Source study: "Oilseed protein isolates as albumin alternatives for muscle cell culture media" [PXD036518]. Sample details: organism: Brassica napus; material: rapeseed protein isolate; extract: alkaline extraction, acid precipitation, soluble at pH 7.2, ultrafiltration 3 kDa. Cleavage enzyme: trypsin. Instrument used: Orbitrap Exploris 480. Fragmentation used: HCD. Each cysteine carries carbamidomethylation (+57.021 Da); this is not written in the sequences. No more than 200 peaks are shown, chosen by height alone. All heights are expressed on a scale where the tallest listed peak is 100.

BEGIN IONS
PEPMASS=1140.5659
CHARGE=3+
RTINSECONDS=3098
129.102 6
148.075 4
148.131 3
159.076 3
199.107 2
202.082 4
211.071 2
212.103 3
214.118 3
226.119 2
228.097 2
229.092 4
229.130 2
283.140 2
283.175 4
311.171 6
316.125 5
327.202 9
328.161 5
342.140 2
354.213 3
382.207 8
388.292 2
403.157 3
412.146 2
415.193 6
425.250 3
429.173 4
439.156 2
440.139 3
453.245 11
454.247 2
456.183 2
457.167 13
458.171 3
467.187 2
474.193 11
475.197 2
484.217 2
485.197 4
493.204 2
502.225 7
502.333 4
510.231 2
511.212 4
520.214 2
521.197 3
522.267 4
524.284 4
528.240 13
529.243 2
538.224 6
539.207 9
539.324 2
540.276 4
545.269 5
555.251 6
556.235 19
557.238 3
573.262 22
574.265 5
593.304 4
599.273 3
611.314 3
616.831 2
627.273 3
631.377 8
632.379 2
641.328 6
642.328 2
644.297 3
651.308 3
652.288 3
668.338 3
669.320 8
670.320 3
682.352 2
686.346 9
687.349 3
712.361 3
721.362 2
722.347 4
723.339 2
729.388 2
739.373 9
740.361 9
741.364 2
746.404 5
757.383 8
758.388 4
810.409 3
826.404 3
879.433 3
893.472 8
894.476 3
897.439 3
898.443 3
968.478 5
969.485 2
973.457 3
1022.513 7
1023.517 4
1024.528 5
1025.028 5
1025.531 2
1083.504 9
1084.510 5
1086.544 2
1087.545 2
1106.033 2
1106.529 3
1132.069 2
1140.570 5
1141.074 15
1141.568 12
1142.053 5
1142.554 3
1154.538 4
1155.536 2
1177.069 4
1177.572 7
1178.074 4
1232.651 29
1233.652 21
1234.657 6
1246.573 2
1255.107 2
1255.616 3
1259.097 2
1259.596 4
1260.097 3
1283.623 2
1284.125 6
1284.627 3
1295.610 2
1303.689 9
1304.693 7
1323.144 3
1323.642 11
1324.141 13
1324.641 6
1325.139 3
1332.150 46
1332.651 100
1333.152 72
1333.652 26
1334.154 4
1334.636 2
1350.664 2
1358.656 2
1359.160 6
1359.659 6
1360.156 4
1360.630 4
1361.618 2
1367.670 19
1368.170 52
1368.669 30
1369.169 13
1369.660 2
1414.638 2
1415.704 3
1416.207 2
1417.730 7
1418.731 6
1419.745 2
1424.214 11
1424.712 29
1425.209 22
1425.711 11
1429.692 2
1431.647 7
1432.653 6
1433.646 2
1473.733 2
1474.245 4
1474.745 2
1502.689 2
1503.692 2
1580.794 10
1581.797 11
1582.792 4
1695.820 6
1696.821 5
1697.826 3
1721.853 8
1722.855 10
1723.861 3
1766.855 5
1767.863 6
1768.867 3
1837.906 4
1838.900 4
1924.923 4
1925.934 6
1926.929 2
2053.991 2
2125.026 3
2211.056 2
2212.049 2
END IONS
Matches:
1. ASSNNVIAPGGVAASAQSAADYNAPIEFDENKIK (high)
Mods: none
Chemical formula: C147H231N41O53
Precursor mass error: +3.4 ppm
Cleavages seen: 24 of 33
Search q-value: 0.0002
Order not shown by the fragments: A1-S2, S3-N5, S15-Q17, P25-I26, K32-K34
Interpreted peaks: y1-18 at 129.10; b2 at 159.08; internal SN at 202.08; internal PGG at 212.10; internal NV at 214.12; internal APG at 226.12; b3-18 at 228.10; internal NN at 229.09; internal NAP at 283.14; internal PGGV at 311.17; internal SNN at 316.13; internal NVI at 327.20; internal NNV at 328.16; b4-18 at 342.14; internal PGGVA at 382.21; y3 at 388.29; internal SSNN at 403.16; internal SNNV at 415.19; internal PGGVAA at 453.25; internal PGGVAA M+1 at 454.25; b5-18 at 456.18; b5-17 at 457.17; b5-17 M+1 at 458.17; b5 at 474.19; b5 M+1 at 475.20; y4 at 502.33; a6 at 545.27; b6-18 at 555.25; b6-17 at 556.24; b6-17 M+1 at 557.24; b6 at 573.26; b6 M+1 at 574.27; y10(2+) at 616.83; y5 at 631.38; y5 M+1 at 632.38; b7-18 at 668.34; b7-17 at 669.32; b7-17 M+1 at 670.32; b7 at 686.35; b7 M+1 at 687.35; a8 at 729.39; b8-18 at 739.37; b8-17 at 740.36; b8-17 M+1 at 741.36; y6 at 746.40; b8 at 757.38; b8 M+1 at 758.39; y7 at 893.47; y7 M+1 at 894.48; b11 at 968.48; b11 M+1 at 969.49; y8 at 1022.51; y8 M+1 at 1023.52; y8 M+2 at 1024.53; y8 M+3 at 1025.53; y20(2+) at 1106.03; y20(2+) M+1 at 1106.53; y22(2+) at 1177.07; y22(2+) M+1 at 1177.57; y22(2+) M+2 at 1178.07; y10 at 1232.65; y10 M+1 at 1233.65; y10 M+2 at 1234.66; y24(2+) at 1255.11; y24(2+) M+1 at 1255.62; y25(2+) at 1283.62; y11 at 1303.69; y11 M+1 at 1304.69; y26-18(2+) at 1323.14; y26-17(2+) at 1323.64; y26-17(2+) M+1 at 1324.14; y26-17(2+) M+2 at 1324.64; y26-17(2+) M+3 at 1325.14; y26(2+) at 1332.15; y26(2+) M+1 at 1332.65; y26(2+) M+2 at 1333.15; y26(2+) M+3 at 1333.65; b16-17 at 1350.66; y27-18(2+) at 1358.66; y27-17(2+) at 1359.16; y27-17(2+) M+1 at 1359.66; y27-17(2+) M+2 at 1360.16; y28-17(2+) at 1415.70; y28-17(2+) M+1 at 1416.21; y12 at 1417.73; y12 M+1 at 1418.73; y12 M+2 at 1419.75; y28(2+) at 1424.21; y28(2+) M+1 at 1424.71; y28(2+) M+2 at 1425.21; y28(2+) M+3 at 1425.71; y29(2+) at 1473.73; y29(2+) M+1 at 1474.25; y29(2+) M+2 at 1474.75; y13 at 1580.79; y13 M+1 at 1581.80; y13 M+2 at 1582.79; y14 at 1695.82; y14 M+1 at 1696.82; y14 M+2 at 1697.83; y15 at 1766.86; y15 M+1 at 1767.86; y15 M+2 at 1768.87; y16 at 1837.91; y16 M+1 at 1838.90; y17 at 1924.92; y17 M+1 at 1925.93; y17 M+2 at 1926.93; y20 at 2211.06; y20 M+1 at 2212.05